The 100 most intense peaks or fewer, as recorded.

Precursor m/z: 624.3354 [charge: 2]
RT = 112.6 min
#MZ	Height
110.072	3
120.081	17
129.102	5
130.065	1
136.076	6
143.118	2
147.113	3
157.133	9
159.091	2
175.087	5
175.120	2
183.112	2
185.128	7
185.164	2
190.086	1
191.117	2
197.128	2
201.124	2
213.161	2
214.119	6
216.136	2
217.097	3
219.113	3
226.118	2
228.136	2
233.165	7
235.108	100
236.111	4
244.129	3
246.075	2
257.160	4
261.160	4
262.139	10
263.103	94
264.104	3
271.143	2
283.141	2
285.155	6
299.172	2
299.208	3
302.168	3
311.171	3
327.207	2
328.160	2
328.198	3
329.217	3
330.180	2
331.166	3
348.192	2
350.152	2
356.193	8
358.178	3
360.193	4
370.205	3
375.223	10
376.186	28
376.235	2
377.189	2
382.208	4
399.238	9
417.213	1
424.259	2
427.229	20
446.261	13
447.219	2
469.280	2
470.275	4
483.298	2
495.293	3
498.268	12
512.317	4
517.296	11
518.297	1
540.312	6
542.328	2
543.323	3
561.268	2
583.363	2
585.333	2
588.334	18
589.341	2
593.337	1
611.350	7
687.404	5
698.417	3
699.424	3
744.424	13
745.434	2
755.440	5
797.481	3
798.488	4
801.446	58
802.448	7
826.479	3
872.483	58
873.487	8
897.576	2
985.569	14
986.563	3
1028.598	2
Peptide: DFLAGGVAAAIS(fo)K
Confidence: probable
Formula: C56H90N14O18; Calculated mass: 1246.6558 Da; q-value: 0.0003; Order taken from the database: D1-F2
Interpreted peaks:
120.081  F immonium
129.102  y1-18
147.113  y1
157.133  int. LA-28
185.128  int. LA
214.119  int. GGV
228.136  int. GVA
233.165  int. FL-28
235.108  a2
236.111  a2 iso1
244.129  y2-18
261.160  int. FL
262.139  y2
263.103  b2
264.104  b2 iso1
285.155  int. AGGV
299.172  int. LAGG
348.192  a3
358.178  b3-18
375.223  y3
376.186  b3
377.189  b3 iso1
446.261  y4
447.219  b4
517.296  y5
518.297  y5 iso1
561.268  b6
588.334  y6
589.341  y6 iso1
687.404  y7
744.424  y8
745.434  y8 iso1
801.446  y9
802.448  y9 iso1
872.483  y10
873.487  y10 iso1
985.569  y11

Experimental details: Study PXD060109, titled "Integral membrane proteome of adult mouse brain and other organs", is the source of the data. Derived from Mus musculus. Experimental condition: genotype: wild type; material: heart; extract: integral membrane fraction (carbonate-extracted); time: adult. Protease for the digest: trypsin.